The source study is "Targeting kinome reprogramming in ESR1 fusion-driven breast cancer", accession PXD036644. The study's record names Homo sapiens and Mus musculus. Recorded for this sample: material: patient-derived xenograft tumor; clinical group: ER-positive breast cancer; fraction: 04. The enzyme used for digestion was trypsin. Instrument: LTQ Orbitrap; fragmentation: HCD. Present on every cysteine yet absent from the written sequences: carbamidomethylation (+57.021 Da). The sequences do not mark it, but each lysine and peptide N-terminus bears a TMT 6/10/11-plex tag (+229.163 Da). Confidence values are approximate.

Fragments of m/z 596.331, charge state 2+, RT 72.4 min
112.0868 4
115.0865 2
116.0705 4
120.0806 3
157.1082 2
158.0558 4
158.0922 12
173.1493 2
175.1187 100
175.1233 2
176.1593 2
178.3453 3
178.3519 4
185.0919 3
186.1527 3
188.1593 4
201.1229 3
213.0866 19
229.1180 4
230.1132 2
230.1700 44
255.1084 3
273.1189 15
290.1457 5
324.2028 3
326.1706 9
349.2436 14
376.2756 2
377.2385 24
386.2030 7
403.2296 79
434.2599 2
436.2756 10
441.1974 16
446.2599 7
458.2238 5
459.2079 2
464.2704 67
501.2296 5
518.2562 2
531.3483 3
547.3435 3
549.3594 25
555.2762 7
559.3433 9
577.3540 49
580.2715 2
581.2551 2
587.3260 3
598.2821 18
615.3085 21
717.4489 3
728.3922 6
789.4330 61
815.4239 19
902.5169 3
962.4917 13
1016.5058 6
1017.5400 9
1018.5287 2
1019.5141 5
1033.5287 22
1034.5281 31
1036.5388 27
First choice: FSIPDLDR (almost certain, 99%)
Modified residues: only the fixed ones | Theoretical neutral mass: 1190.6498 Da | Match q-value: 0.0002
Peaks accounted for:
y(1)	175.1187
y(2)	290.1457
y(3)	403.2296
y(4)	518.2562
y(5)	615.3085
y(6)	728.3922
y(7)	815.4239
b(1)	377.2385
b(2)	464.2704
b(3)	577.3540
b(5)	789.4330
b(6)	902.5169
b(7)	1017.5400
y(1)-H2O	157.1082
y(1)-NH3	158.0922
y(2)-NH3	273.1189
y(3)-NH3	386.2030
y(4)-NH3	501.2296
y(5)-NH3	598.2821
b(2)-H2O	446.2599
b(3)-H2O	559.3433
a(1)	349.2436
a(2)	436.2756
a(3)	549.3594
precursor-H2O++	587.3260
internal PD-CO	185.0919
internal SI	201.1229
internal PD	213.0866
internal DL	229.1180
internal IPD	326.1706
internal PDLD	441.1974
immonium R-NH3	112.0868
immonium F	120.0806
cleaved tag	230.1700